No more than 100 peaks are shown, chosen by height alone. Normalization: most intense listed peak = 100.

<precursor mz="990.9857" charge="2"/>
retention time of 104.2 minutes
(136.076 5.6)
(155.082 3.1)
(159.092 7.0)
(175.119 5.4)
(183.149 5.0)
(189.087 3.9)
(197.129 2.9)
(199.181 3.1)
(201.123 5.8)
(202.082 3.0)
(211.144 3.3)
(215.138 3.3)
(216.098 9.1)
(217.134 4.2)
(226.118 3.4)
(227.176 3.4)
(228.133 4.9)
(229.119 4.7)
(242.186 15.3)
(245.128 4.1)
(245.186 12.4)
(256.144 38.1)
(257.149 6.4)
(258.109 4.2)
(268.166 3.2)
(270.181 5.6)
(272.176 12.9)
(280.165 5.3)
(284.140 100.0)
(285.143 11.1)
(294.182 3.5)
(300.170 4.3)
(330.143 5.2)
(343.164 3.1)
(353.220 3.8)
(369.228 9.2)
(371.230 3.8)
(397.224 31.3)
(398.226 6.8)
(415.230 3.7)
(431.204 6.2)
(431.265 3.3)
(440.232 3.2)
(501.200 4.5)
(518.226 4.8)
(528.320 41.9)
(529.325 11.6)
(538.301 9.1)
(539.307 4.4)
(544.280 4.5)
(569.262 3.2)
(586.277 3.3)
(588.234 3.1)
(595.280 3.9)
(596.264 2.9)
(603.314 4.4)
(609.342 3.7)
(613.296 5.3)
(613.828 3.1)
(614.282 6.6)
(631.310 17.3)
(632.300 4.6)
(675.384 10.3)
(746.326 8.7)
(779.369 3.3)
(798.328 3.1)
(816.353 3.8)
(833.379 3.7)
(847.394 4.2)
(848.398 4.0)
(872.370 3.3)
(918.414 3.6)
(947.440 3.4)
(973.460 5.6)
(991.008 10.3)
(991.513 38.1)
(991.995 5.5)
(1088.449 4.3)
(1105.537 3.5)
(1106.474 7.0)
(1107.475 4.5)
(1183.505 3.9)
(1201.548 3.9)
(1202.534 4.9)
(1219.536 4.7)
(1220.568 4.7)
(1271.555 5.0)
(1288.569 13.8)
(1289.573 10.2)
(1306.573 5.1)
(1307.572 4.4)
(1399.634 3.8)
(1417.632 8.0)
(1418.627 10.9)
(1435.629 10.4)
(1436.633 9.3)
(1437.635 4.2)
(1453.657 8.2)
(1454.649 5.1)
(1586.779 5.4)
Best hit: STSQNLDSGTDLSFPWIL (confidence 0.99)
Theoretical neutral mass: 1979.9476 Da
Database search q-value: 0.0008
Source protein: Retinoblastoma-associated protein (RB1, P06400)
Residues: 501-518
Protein's organism: Homo sapiens
Measured neutral mass: 1979.957 Da
Peptide ends: one end was not made by the enzyme
Order taken from the database: S1-T2, S3-N5, G9-D11
Assignments: 245.186 y2 +IL, 431.265 y3 +W, 528.320 y4 +P, 675.384 y5 +F, 189.087 b2 +ST, 518.226 b5 +SQN, 631.310 b6 +L, 746.326 b7 +D, 833.379 b8 +S, 1106.474 b11 +GTD, 1219.536 b12 +L, 1306.573 b13 +S, 1453.657 b14 +F, 227.176 y2-H2O, 258.109 b3-H2O, 501.200 b5-NH3, 613.296 b6-H2O, 614.282 b6-NH3, 816.353 b8-NH3, 872.370 b9-H2O, 1088.449 b11-H2O, 1201.548 b12-H2O, 1202.534 b12-NH3, 1288.569 b13-H2O, 1435.629 b14-H2O, 330.143 SQN internal, 343.164 NLD internal, 397.224 PWI internal, 431.204 FPW internal, 159.092 Imm-W, 398.226 PWI internal M+1, 529.325 y4 M+1, 1107.475 b11 M+1, 1289.573 b13-H2O M+1, 1307.572 b13 M+1, 1436.633 b14-H2O M+1, 1437.635 b14-H2O M+2, 1454.649 b14 M+1

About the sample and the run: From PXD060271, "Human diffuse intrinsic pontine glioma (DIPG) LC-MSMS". The sample comes from Homo sapiens. Sample conditions: material: cells; extract: anti-Flag immunoprecipitation. Peptides were generated by digestion with trypsin. How were the spectra acquired? On Q Exactive HF, using HCD.